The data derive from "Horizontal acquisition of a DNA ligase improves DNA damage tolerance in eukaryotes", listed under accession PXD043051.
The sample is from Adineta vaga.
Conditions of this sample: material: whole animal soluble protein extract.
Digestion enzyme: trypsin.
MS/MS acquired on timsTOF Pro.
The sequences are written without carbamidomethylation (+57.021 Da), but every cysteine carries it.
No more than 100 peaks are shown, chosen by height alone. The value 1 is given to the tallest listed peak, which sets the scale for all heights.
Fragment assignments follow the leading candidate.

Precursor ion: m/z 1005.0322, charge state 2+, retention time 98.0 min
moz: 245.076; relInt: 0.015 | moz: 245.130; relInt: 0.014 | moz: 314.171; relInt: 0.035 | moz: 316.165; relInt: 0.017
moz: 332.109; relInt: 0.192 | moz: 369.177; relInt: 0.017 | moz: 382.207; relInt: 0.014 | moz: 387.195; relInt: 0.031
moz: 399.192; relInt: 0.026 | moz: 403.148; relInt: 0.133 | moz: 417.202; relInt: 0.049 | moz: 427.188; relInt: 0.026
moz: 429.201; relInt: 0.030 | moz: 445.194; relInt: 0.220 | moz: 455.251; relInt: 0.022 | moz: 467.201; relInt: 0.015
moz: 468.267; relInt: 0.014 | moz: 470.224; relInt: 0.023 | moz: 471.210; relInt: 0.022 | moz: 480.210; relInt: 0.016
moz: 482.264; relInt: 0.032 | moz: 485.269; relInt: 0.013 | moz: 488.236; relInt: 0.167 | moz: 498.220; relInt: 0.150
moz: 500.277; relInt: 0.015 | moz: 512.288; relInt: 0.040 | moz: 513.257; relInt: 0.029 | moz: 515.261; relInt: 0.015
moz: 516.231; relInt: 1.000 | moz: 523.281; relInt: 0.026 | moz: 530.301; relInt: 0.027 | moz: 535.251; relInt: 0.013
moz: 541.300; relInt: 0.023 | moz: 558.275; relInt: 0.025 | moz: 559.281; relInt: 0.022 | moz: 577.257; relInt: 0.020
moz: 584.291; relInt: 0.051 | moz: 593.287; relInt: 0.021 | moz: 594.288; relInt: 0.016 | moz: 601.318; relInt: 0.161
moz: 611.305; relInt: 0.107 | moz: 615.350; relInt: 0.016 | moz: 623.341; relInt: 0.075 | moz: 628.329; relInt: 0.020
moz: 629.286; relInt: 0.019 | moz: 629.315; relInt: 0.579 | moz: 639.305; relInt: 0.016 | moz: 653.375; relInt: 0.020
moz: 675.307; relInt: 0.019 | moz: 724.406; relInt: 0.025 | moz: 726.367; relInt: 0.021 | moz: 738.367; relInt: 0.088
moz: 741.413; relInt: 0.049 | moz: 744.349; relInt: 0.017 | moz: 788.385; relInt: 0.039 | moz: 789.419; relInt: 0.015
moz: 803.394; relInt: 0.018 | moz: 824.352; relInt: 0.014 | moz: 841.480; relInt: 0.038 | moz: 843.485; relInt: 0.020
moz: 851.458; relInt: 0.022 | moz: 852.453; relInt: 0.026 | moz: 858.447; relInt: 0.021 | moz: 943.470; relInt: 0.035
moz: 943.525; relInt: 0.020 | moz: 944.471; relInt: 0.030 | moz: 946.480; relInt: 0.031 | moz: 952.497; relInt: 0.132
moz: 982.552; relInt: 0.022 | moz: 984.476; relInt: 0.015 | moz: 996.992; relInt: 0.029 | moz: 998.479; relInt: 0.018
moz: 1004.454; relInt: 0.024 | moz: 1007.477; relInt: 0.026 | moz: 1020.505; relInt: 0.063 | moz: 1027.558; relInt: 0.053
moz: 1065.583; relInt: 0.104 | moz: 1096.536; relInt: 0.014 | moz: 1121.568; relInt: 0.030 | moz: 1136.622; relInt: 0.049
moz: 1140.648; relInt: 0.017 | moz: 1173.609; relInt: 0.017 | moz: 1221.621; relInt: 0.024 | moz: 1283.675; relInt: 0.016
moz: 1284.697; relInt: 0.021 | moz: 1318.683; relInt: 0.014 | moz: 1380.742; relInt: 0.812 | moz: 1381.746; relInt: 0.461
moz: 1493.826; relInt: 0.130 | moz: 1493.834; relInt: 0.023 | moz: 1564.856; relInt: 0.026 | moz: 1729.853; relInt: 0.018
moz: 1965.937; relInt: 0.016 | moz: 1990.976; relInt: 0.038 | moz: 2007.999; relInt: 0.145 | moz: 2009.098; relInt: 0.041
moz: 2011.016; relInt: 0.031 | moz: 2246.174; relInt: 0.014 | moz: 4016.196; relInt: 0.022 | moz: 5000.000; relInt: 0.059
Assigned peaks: y5+ = 623.341 | y6+ = 738.367 | y7+ = 851.458 | y8+ = 952.497 | y9+ = 1065.583 | y10+ = 1136.622 | y11+ = 1283.675 | y12+ = 1380.742 | y13+ = 1493.826 | y14+ = 1564.856 | b3+ = 332.109 | b4+ = 445.194 | b5+ = 516.231 | b6+ = 629.315 | b7+ = 726.367 | b4-H2O+ = 427.188 | b5-H2O+ = 498.220 | b6-H2O+ = 611.305 | a5+ = 488.236 | a6+ = 601.318 | int(DE) = 245.076 | int(PF) = 245.130 | int(EIA) = 314.171 | int(PFA) = 316.165 | int(DEIA) = 429.201 | int(PFAIT) = 530.301 | y12+ isotope = 1381.746
ID: SDEIAIPFAITIDFDTLK (0.99)
PTMs: none | Calculated monoisotopic mass: 2008.0405 Da | Precursor error: +4.7 ppm | Backbone bonds with an ion: 11 of 17 | Neutral mass: 2008.050 Da